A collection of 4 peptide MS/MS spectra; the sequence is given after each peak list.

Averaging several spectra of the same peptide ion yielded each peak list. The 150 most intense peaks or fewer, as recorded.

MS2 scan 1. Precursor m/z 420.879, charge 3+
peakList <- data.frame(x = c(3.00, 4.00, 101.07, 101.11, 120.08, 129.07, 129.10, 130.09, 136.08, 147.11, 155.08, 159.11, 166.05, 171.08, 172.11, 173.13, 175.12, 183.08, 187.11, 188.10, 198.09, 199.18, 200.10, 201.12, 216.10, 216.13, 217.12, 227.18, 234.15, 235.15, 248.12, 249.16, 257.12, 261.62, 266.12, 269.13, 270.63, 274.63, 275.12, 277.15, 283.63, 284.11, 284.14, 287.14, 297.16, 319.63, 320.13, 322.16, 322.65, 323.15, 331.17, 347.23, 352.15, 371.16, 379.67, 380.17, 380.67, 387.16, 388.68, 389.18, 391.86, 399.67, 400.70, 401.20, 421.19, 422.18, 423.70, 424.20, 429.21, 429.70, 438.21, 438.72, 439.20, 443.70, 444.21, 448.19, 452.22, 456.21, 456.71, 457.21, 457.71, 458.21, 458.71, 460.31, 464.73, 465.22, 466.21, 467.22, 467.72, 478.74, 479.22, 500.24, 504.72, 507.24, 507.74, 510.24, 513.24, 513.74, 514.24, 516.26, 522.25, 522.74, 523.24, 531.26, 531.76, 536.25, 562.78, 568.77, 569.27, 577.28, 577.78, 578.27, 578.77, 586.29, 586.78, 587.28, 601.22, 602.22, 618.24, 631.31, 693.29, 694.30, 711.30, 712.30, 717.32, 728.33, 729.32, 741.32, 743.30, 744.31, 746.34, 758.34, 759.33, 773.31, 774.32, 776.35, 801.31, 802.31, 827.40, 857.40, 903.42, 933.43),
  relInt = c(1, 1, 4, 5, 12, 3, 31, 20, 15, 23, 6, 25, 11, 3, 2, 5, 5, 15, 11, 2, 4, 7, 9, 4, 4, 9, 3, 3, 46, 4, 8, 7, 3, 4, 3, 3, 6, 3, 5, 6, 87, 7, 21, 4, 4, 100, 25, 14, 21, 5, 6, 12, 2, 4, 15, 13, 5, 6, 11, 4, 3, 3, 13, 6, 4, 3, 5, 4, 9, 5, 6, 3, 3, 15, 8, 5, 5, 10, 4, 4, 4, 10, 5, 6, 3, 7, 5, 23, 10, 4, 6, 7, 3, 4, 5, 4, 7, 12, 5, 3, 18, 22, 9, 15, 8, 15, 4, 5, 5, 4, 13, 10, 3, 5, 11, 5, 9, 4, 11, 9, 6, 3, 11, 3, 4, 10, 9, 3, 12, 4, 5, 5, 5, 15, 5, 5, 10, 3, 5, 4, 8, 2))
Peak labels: y1 +K (147.11), y2 +S (234.15), y3 +I (347.23), y4 +L (460.31), y6 +D(k)Y (776.35), y6^2 (388.68), y7^2 +V (438.21), y9^2 +SV (531.26), b2 +AQ (200.10), b3 +S (287.14), b7 (801.31), y1-18 (129.10), y1-17 (130.09), y2-18 (216.13), y2-17 (217.12), y6-18 (758.34), y6-17 (759.33), y6-18^2 (379.67), y6-17^2 (380.17), y7-18 (857.40), y7-18^2 (429.21), y7-17^2 (429.70), y8-18^2 (478.74), y9-18^2 (522.25), y9-17^2 (522.74), y10-18^2 (586.29), y10-17^2 (586.78), b2-17 (183.08), b3-18 (269.13), a2 (172.11), a7 (773.31), imm(Q) (101.07), imm(K) (101.11), imm(Y) (136.08), y2 iso1 (235.15), y6-17^2 iso1 (380.67), y6^2 iso1 (389.18), y7^2 iso1 (438.72), y9-17^2 iso1 (523.24), y9^2 iso1 (531.76), y10-17^2 iso1 (587.28), a7 iso1 (774.32), b7 iso1 (802.31)
Leading candidate: AQSVVDYLISK and a potassium ion in place of a proton (+37.956 Da), position not fixed by the fragments
Est. probability: 99%

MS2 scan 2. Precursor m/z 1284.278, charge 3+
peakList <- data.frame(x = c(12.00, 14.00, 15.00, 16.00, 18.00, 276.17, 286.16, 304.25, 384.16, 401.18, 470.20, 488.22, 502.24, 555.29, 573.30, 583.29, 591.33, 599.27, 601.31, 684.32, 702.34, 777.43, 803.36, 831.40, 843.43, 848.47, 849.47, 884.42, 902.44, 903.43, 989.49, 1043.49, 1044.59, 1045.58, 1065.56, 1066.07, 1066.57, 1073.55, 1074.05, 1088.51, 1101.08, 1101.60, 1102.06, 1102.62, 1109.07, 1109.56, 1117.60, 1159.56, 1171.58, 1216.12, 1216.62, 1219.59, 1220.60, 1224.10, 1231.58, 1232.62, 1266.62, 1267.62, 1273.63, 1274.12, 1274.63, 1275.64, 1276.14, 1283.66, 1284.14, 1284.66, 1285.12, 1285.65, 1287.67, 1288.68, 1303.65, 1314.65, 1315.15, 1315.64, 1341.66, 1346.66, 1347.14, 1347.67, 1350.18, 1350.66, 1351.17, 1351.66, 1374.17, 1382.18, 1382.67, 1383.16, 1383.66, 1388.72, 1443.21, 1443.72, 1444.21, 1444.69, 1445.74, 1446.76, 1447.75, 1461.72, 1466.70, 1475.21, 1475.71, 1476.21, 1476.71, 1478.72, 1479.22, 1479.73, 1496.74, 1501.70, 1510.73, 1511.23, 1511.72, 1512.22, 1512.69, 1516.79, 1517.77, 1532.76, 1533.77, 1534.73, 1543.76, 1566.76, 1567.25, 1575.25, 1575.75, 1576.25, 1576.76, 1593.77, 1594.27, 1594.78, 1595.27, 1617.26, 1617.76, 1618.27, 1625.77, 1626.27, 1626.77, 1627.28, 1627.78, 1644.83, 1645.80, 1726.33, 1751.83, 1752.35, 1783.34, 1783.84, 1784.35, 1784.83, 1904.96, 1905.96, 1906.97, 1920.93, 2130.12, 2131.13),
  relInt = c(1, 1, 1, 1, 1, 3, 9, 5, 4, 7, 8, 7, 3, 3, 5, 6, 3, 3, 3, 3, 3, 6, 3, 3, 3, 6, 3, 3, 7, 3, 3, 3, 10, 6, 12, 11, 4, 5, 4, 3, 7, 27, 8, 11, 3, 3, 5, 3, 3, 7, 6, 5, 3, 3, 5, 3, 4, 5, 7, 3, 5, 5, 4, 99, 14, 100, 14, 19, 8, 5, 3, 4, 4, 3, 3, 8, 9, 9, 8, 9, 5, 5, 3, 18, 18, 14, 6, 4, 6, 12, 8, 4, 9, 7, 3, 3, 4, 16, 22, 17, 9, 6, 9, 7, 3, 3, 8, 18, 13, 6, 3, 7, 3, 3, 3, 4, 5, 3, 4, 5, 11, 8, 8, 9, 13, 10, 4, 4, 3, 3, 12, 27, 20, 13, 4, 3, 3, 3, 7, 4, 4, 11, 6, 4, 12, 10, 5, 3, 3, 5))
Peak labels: y2 +TR (276.17), y5 +AMI (591.33), y7 +SV (777.43), y8 +A (848.47), y10 +PV (1044.59), y11 +G (1101.60), y12 +W (1287.67), y13 +T (1388.72), y14 +G (1445.74), y15 +A (1516.79), y16 +Q (1644.83), y18 +PY (1904.96), y20 +PK (2130.12), y20^2 (1065.56), y21^2 +A (1101.08), y25^2 (1346.66), y26^2 +A (1382.18), y27^2 +W (1475.21), y28^2 +A (1510.73), y29^2 +E (1575.25), y30^2 +T (1625.77), y33^2 +DSI (1783.34), b2 +WV (286.16), b3 +D (401.18), b4 +S (488.22), b5 +I (601.31), b6 +T (702.34), b7 +E (831.40), b8 +A (902.44), b9 +W (1088.51), b10 +A (1159.56), y25-64^2 (1314.65), y26-64^2 (1350.18), y27-64^2 (1443.21), y27-17^2 (1466.70), y28-64^2 (1478.72), y28-18^2 (1501.70), y29-17^2 (1566.76), y30-64^2 (1593.77), y30-17^2 (1617.26), b4-18 (470.20), b5-18 (583.29), b6-18 (684.32), b8-18 (884.42), a5 (573.30), y8 iso1 (849.47), b8 iso1 (903.43), y10 iso1 (1045.58), y20^2 iso1 (1066.07), y20^2 iso2 (1066.57), y12 iso1 (1288.68), y25-64^2 iso1 (1315.15), y25-64^2 iso2 (1315.64), y25^2 iso1 (1347.14), y25^2 iso2 (1347.67), y26^2 iso1 (1382.67), y26^2 iso2 (1383.16), y26^2 iso3 (1383.66), y27-64^2 iso1 (1443.72), y27-64^2 iso2 (1444.21), y14 iso1 (1446.76), y14 iso2 (1447.75), y27^2 iso1 (1475.71), y27^2 iso2 (1476.21), y27^2 iso3 (1476.71), y28-64^2 iso1 (1479.22), y28-64^2 iso2 (1479.73), y28^2 iso1 (1511.23), y28^2 iso2 (1511.72), y28^2 iso3 (1512.22), y29-17^2 iso1 (1567.25), y29^2 iso1 (1575.75), y29^2 iso2 (1576.25), y29^2 iso3 (1576.76), y30-64^2 iso1 (1594.27), y30-64^2 iso2 (1594.78), y30-64^2 iso3 (1595.27), y30-17^2 iso1 (1617.76), y30-17^2 iso2 (1618.27), y30^2 iso1 (1626.27), y30^2 iso2 (1626.77), y30^2 iso3 (1627.28), y33^2 iso1 (1783.84), y33^2 iso2 (1784.35), y33^2 iso3 (1784.83), y18 iso1 (1905.96), y18 iso2 (1906.97), y20 iso1 (2131.13)
Leading candidate: WVDSITEAWAM(ox)DNDAPKPYQAGTWGPVASVAMITR
Est. probability: 98%

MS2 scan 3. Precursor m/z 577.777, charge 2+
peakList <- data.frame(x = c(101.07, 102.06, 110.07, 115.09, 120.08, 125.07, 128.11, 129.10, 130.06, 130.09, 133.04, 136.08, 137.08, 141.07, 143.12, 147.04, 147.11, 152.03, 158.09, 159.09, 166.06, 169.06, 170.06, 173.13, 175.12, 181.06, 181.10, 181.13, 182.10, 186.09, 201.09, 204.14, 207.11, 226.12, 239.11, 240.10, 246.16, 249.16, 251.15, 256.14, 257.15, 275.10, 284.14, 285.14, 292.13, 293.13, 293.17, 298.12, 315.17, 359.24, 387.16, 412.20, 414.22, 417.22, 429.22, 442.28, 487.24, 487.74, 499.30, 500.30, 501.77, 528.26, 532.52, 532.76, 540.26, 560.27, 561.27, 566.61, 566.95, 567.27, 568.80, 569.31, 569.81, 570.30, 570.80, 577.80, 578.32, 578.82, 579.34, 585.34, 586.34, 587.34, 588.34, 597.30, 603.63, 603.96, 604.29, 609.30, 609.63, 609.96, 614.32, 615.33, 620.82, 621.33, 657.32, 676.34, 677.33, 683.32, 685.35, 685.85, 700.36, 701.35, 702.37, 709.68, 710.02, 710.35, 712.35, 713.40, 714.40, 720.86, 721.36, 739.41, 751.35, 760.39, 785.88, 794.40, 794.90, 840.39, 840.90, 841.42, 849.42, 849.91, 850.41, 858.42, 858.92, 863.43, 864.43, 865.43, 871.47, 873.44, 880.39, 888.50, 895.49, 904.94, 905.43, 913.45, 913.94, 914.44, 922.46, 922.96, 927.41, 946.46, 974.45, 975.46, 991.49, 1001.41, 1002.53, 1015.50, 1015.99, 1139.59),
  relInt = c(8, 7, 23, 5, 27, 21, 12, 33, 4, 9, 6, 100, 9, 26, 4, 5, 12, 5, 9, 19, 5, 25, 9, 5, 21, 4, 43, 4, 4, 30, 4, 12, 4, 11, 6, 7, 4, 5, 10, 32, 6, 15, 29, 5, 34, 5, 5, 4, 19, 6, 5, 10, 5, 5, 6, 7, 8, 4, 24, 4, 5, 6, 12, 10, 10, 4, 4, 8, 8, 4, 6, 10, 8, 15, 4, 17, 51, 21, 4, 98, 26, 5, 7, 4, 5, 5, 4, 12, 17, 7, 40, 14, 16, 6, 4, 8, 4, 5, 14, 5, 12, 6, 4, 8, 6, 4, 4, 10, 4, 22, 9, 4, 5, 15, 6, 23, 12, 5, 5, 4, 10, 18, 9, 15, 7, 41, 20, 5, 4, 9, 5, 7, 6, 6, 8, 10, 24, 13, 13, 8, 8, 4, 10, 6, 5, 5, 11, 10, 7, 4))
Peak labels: y1 +R (175.12), y2 +A (246.16), y3 +L (359.24), y5 +PE (585.34), y5^2 (293.17), y6 +D (700.36), y7 +Y (863.43), y8 +Q (991.49), b2 +YQ (292.13), y1-17 (158.09), y8-17 (974.45), y8-18^2 (487.24), b2-17 (275.10), imm(Q) (101.07), imm(E) (102.06), imm(Y) (136.08), imm(Y) iso1 (137.08), b2 iso1 (293.13), y8-18^2 iso1 (487.74), y5 iso1 (586.34), y5 iso2 (587.34), y6 iso1 (701.35), y6 iso2 (702.37), y7 iso1 (864.43), y7 iso2 (865.43), y8-17 iso1 (975.46)
Leading candidate: YQYDPELAR
Est. probability: 99%

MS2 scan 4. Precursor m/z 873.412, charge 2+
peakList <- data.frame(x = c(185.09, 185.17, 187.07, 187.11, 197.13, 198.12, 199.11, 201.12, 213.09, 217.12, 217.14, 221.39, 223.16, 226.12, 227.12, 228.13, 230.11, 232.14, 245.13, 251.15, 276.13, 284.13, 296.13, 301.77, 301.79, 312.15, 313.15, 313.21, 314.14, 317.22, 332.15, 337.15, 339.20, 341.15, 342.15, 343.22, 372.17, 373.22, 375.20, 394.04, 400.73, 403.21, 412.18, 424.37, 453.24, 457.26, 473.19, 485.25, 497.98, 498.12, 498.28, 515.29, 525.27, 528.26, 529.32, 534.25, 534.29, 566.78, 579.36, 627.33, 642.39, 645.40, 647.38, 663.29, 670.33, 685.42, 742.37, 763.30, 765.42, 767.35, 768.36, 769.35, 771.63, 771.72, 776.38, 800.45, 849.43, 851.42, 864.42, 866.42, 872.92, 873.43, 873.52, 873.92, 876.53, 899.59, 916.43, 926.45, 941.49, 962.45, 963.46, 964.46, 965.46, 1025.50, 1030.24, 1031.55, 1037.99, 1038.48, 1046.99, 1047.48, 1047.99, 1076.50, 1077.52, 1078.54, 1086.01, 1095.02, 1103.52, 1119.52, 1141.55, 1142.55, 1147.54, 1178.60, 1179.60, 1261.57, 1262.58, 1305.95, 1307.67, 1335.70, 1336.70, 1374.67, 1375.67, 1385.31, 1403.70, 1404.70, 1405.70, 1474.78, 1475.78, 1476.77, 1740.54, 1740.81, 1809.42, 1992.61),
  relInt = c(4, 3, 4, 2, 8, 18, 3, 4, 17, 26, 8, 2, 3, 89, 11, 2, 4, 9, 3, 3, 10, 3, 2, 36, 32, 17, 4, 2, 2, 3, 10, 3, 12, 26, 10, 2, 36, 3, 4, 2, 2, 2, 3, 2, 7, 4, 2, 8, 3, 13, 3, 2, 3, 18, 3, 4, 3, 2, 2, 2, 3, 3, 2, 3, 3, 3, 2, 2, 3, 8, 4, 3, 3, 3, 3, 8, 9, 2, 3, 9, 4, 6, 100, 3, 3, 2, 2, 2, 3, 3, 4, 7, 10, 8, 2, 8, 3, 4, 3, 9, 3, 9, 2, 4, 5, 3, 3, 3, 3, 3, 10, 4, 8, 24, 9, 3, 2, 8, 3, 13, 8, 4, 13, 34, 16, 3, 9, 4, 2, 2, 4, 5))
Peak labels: y3 +NNR (403.21), y4 +M (534.25), y5 +E (663.29), y6 +L (776.38), y7 +W (962.45), y8 +N (1076.50), y9 +A (1147.54), y10 +N (1261.57), y11 +L (1374.67), b3 +YAH (372.17), b4 +L (485.25), b6 +NA (670.33), b7-17 (767.35), a4 (457.26), p-18^2 (864.42), p^2 (873.43), b7-17 iso1 (768.36), b7-17 iso2 (769.35), p^2 iso1 (873.92), y10 iso1 (1262.58), y11 iso1 (1375.67)
Leading candidate: YAHLNANWLEMNNR
Est. probability: 99%

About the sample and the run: Sample organism: Escherichia coli. Spectra were acquired by HCD fragmentation.